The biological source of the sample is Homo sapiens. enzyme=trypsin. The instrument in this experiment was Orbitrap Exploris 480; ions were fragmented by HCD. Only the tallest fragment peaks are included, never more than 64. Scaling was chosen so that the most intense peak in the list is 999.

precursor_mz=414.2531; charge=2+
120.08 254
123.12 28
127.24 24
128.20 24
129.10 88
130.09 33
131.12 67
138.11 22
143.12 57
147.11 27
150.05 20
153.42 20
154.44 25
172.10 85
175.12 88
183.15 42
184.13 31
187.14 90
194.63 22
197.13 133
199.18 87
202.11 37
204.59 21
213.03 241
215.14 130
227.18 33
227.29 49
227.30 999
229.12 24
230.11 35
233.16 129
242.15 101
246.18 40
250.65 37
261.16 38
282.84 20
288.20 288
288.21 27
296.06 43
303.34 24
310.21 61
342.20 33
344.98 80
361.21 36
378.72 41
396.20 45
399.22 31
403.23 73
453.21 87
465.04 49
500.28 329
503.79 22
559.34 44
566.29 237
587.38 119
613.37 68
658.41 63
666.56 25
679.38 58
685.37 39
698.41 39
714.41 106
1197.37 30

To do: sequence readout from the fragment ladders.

Precursor m/z 414.2531 at 2+ works out to 826.492 Da neutral mass.

Start at 19.018 (water plus a proton) and follow the y series from the C-terminus:
y1 175.12: +156.10 = R
y2 288.20: +113.08 = L/I
y3 403.23: +115.03 = D
y4 500.28: +97.05 = P
y5 613.37: +113.09 = L/I
y6 714.41: +101.04 = T
Remainder from the last y ion to MH+: 113.09 = L/I

With a calculated mass of 826.491 Da, ITIPDLR is the matched peptide. Note that the steps do not separate L from I.

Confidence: 99%
Assignments: y1 = 175.12, a2 = 187.14, b2-18 = 197.13, b2 = 215.14, y4(2+) = 250.65, y2 = 288.20, b3-18 = 310.21, y3 = 403.23, y4 = 500.28, y5 = 613.37, y6 = 714.41